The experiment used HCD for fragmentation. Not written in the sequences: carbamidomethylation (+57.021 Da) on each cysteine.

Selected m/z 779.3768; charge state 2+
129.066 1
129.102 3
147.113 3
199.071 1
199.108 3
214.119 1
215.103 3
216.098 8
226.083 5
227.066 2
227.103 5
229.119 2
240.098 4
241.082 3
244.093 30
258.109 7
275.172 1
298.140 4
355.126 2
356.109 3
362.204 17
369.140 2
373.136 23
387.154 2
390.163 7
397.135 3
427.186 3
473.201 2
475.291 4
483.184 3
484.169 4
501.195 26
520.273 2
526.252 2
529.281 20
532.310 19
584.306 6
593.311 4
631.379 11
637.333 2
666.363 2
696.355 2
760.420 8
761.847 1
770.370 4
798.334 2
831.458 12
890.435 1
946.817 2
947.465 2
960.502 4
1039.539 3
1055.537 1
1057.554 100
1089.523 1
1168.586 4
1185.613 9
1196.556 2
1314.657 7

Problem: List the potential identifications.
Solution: NEEQPEAEVGISQK, 99%

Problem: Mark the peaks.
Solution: y1-H2O at 129.10; y1 at 147.11; internal-PE-CO at 199.11; a2 at 216.10; b2-H2O at 226.08; b2-NH3 at 227.07; internal-PE at 227.10; internal-EV at 229.12; internal-EQ-H2O at 240.10; b2 at 244.09; internal-EQ at 258.11; y2 at 275.17; internal-PEA at 298.14; b3-H2O at 355.13; b3-NH3 at 356.11; y3 at 362.20; internal-EEQ-H2O at 369.14; b3 at 373.14; internal-EEQ at 387.15; internal-PEAE at 427.19; a4 at 473.20; y4 at 475.29; b4-H2O at 483.18; b4-NH3 at 484.17; b4 at 501.20; y10-H2O(2+) at 520.27; internal-PEAEV at 526.25; y10(2+) at 529.28; y5 at 532.31; y11-H2O(2+) at 584.31; y11(2+) at 593.31; y6 at 631.38; y7 at 760.42; prec-H2O(2+) at 770.37; b7 at 798.33; y8 at 831.46; y9 at 960.50; y10-H2O at 1039.54; y10 at 1057.55; y11-NH3 at 1168.59; y11 at 1185.61; b11 at 1196.56; y12 at 1314.66